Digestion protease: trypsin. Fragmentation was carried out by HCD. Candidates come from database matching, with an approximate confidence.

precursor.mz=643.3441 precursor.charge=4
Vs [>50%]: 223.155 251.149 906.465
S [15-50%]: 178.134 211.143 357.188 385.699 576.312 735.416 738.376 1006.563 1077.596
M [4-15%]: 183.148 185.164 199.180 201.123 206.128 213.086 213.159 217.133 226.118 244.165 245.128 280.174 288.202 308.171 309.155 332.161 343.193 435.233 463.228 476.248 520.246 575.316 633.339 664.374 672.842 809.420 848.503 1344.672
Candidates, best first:
- HIPDLHVLISTPFH(+57.02)PAYVTAER | unlikely, 25%
- HIPDLH(+57.02)VLISTPFHPAYVTAER | unlikely, 10%
The fragments leave the site open.
Neutral mass: 2569.347 Da
What each peak is, taking the likeliest candidate: y4 476.248, y5 575.316, y6 738.376, y7 809.420, y8 906.465, y11 1344.672, y11^2 672.842, b2 251.149, b4 463.228, b5 576.312, b6^2 357.188, a2 223.155, a4 435.233, internal IP-28 183.148, internal VL-28 185.164, internal IS 201.123, internal IP 211.143, internal PD 213.086, internal VL 213.159, internal PF-28 217.133, internal PF 245.128, internal PAY 332.161